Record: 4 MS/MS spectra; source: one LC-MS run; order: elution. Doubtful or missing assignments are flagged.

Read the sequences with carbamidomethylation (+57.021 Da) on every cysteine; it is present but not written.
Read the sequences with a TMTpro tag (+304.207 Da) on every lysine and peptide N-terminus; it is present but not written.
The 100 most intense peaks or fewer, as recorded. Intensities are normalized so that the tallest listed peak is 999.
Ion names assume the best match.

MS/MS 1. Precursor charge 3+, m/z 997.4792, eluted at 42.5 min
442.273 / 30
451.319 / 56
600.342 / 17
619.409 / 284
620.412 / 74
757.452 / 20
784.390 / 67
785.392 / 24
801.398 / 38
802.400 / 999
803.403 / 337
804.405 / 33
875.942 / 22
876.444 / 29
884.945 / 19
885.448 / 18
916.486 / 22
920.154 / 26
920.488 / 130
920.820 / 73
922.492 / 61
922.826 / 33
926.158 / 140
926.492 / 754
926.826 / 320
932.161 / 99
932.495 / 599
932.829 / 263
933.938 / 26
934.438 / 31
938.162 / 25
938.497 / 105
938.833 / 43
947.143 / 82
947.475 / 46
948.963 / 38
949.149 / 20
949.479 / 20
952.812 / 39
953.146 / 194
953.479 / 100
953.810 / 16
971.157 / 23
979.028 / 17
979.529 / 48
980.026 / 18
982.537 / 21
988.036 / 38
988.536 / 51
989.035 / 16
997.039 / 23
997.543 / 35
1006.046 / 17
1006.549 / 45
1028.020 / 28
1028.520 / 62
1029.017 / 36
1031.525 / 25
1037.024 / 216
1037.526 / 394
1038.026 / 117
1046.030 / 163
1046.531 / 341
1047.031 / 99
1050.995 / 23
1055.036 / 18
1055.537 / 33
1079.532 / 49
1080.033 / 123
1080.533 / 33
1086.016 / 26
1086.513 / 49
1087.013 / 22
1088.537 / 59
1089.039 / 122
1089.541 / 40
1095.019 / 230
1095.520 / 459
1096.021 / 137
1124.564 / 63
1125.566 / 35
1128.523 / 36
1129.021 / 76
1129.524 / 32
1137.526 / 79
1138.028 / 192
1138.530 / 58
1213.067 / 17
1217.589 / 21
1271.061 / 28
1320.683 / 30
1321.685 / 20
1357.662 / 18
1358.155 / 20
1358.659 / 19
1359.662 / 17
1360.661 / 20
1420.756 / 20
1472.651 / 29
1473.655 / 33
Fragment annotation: 451.319 = y1 +K, 619.409 = y3 +PA, 933.938 = y14(2+), 1095.019 = y18(2+), 442.273 = b1 +H, 600.342 = b3 +SA, 802.400 = b5 +SD, 1124.564 = b9, 1320.683 = b11 +PV, 884.945 = y14-H3PO4(2+), 1046.030 = y18-H3PO4(2+), 1086.016 = y18-H2O(2+), 1086.513 = y18-NH3(2+), 784.390 = b5-H2O, 1050.995 = b18-NH3(2+), 1137.526 = b20-H3PO4(2+), 620.412 = y3 13C, 785.392 = b5-H2O 13C, 803.403 = b5 13C, 804.405 = b5 13C2, 885.448 = y14-H3PO4(2+) 13C, 934.438 = y14(2+) 13C, 1046.531 = y18-H3PO4(2+) 13C, 1047.031 = y18-H3PO4(2+) 13C2, 1087.013 = y18-NH3(2+) 13C, 1095.520 = y18(2+) 13C, 1096.021 = y18(2+) 13C2, 1125.566 = b9 13C, 1138.028 = b20-H3PO4(2+) 13C, 1138.530 = b20-H3PO4(2+) 13C2, 1321.685 = b11 13C
Peptide: HSASDPGPAPVVNSSS(+79.97)RSSS(+79.97)PAK, 30%; else HSASDPGPAPVVNSS(+79.97)SRSSS(+79.97)PAK, 25%; else HSASDPGPAPVVNS(+79.97)SSRSSS(+79.97)PAK, 20%; else HSASDPGPAPVVNSSSRS(+79.97)SS(+79.97)PAK, 10%
These differ only in where the modification sits.

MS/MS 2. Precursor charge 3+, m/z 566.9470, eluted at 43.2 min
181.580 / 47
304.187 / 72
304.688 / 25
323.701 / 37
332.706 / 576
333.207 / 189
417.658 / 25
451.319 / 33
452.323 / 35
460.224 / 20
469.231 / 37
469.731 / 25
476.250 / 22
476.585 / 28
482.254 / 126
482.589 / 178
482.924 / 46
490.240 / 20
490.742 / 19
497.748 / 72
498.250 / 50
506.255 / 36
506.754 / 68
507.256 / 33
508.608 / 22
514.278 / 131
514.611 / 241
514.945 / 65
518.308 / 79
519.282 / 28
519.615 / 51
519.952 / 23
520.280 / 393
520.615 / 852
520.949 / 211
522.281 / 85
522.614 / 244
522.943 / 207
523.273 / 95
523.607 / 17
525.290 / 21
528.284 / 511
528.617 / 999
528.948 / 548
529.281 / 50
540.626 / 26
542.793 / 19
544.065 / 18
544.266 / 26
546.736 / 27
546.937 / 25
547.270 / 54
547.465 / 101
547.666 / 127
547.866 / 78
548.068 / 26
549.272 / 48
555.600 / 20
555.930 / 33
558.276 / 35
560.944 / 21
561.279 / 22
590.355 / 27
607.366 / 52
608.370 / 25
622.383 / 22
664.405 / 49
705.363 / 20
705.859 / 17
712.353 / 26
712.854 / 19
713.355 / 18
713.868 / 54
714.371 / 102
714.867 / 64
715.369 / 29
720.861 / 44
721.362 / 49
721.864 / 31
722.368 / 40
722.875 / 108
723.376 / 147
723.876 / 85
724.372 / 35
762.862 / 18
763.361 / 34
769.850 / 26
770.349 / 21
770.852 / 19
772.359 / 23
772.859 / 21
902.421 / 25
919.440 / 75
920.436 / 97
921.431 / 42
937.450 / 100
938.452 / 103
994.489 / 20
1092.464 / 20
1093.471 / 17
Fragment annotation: 607.366 = y4, 304.187 = y4(2+), 590.355 = b2 +RE, 1092.464 = b6, 546.736 = b6(2+), 762.862 = b9(2+) +RYL, 705.363 = y5-NH3, 506.255 = y8-H3PO4(2+), 994.489 = b6-H3PO4, 497.748 = b6-H3PO4(2+), 713.868 = b9-H3PO4(2+), 560.944 = precursor-H2O(3+), 304.688 = y4(2+) 13C, 498.250 = b6-H3PO4(2+) 13C, 561.279 = precursor-H2O(3+) 13C, 608.370 = y4 13C, 1093.471 = b6 13C
Peptide: REGS(+79.97)YDRYLR, 90%
Calculated mass: 1697.8211 Da
Mass error: -1.1 ppm
Explained intensity: 6%
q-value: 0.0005
Order taken from the database: R1-E2, G3-D6, R7-L9

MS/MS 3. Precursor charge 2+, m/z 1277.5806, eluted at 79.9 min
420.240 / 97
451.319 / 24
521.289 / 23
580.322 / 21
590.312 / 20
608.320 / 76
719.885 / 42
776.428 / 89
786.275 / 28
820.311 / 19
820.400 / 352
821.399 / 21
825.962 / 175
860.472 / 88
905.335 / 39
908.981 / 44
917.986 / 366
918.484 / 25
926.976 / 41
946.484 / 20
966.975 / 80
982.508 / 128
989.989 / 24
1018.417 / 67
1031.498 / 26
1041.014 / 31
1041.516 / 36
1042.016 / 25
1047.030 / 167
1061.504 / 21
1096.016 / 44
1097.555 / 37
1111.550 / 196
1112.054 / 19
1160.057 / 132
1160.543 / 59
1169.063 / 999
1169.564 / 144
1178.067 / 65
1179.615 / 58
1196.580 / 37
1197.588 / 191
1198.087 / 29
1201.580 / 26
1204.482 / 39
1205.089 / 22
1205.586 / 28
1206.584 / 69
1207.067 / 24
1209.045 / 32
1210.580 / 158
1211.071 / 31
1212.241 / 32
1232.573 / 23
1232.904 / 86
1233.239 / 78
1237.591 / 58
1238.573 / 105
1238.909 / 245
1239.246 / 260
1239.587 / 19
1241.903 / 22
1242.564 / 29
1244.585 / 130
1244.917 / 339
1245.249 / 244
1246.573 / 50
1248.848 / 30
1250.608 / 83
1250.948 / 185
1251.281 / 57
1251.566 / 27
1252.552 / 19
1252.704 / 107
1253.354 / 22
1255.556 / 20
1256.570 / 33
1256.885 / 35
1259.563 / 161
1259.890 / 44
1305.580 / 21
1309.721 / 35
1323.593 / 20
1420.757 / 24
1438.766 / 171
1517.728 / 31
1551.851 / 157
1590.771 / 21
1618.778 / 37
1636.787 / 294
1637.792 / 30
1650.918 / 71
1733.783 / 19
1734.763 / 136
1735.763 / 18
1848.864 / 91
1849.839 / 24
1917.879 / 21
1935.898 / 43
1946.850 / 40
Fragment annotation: 1734.763 = y12, 1946.850 = y14 +PD, 420.240 = b1 +D, 521.289 = b2 +T, 608.320 = b3 +S, 820.400 = b5 +PD, 1252.704 = b6 +K, 1309.721 = b7 +G, 1438.766 = b8 +E, 719.885 = b8(2+), 1551.851 = b9 +L, 776.428 = b9(2+), 1650.918 = b10 +V, 825.962 = b10(2+), 966.975 = b12(2+) +S(+79.97)D, 1031.498 = b13(2+) +E, 1096.016 = b14(2+) +E, 1160.543 = b15(2+) +E, 905.335 = y8-H3PO4, 1018.417 = y9-H3PO4, 1204.482 = y11-H3PO4, 1636.787 = y12-H3PO4, 1848.864 = y14-H3PO4, 1935.898 = y15-H3PO4, 590.312 = b3-H2O, 1420.757 = b8-H2O, 860.472 = b11-H3PO4(2+), 917.986 = b12-H3PO4(2+), 982.508 = b13-H3PO4(2+), 1047.030 = b14-H3PO4(2+), 1111.550 = b15-H3PO4(2+), 1169.063 = b16-H3PO4(2+), 1209.045 = b16-H2O(2+), 580.322 = a3, 821.399 = b5 13C, 918.484 = b12-H3PO4(2+) 13C, 1112.054 = b15-H3PO4(2+) 13C, 1169.564 = b16-H3PO4(2+) 13C, 1637.792 = y12-H3PO4 13C, 1735.763 = y12 13C
Peptide: DTSPDKGELVS(+79.97)DEEEDT, 99%
Calculated mass: 2553.1504 Da
Mass error: -1.5 ppm
Explained intensity: 55%
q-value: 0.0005
Order taken from the database: P4-D5, S11-D12, D16-T17

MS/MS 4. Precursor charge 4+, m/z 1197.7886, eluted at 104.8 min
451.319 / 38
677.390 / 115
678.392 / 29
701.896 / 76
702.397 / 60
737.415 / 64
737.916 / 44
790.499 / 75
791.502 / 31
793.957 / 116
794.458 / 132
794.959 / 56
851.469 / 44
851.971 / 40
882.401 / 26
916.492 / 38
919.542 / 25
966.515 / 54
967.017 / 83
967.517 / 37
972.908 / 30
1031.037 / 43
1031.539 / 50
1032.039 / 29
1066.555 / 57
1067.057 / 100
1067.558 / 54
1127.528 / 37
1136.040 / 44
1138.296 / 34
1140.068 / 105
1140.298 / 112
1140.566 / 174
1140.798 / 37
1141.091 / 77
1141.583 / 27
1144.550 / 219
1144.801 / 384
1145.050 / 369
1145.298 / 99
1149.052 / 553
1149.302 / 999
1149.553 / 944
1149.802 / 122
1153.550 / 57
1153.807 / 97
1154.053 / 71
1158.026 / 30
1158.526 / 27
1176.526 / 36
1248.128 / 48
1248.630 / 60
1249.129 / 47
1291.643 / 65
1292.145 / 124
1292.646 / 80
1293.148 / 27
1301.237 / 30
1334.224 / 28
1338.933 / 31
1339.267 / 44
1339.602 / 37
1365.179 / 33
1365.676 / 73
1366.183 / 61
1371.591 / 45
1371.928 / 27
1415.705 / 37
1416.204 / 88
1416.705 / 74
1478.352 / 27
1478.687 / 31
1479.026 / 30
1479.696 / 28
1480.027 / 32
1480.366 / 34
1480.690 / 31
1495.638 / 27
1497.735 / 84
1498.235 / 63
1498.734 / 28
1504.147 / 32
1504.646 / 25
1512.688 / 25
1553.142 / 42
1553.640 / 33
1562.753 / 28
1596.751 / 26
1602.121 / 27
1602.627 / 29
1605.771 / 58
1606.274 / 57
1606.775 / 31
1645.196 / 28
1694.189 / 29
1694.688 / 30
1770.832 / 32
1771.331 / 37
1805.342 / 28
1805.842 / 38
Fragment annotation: 451.319 = y1 +K, 790.499 = y4 +PIE, 919.542 = y5 +E, 701.896 = y9(2+), 737.415 = y10(2+) +A, 793.957 = y11(2+) +I, 851.469 = y12(2+) +D, 966.515 = y14(2+) +TE, 1031.037 = y15(2+) +E, 1066.555 = y16(2+) +A, 1248.128 = y19(2+) +SEF, 1291.643 = y20(2+) +S, 1365.179 = y21(2+) +F, 1415.705 = y22(2+) +T, 677.390 = b3 +RTD, 1596.751 = y25-NH3(2+), 678.392 = b3 13C, 702.397 = y9(2+) 13C, 737.916 = y10(2+) 13C, 791.502 = y4 13C, 794.458 = y11(2+) 13C, 794.959 = y11(2+) 13C2, 851.971 = y12(2+) 13C, 967.017 = y14(2+) 13C, 967.517 = y14(2+) 13C2, 1031.539 = y15(2+) 13C, 1032.039 = y15(2+) 13C2, 1067.057 = y16(2+) 13C, 1067.558 = y16(2+) 13C2, 1248.630 = y19(2+) 13C, 1249.129 = y19(2+) 13C2, 1292.145 = y20(2+) 13C, 1292.646 = y20(2+) 13C2, 1293.148 = y20(2+) 13C3, 1365.676 = y21(2+) 13C, 1366.183 = y21(2+) 13C2, 1416.204 = y22(2+) 13C, 1416.705 = y22(2+) 13C2
Peptide: RTDS(+79.97)THS(+79.97)SNESEYTFSSEFAETEDIAPRTEEPIEK, 15%; else RTDS(+79.97)THSS(+79.97)NESEYTFSSEFAETEDIAPRTEEPIEK, 15%; else RTDS(+79.97)THSSNES(+79.97)EYTFSSEFAETEDIAPRTEEPIEK, 10%; else RTDSTHS(+79.97)S(+79.97)NESEYTFSSEFAETEDIAPRTEEPIEK, 10%
These differ only in where the modification sits.

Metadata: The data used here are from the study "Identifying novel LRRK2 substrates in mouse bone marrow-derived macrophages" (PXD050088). Source organism: Mus musculus. Protease for the digest: trypsin. Mass spectrometer Orbitrap Eclipse, fragmentation CID.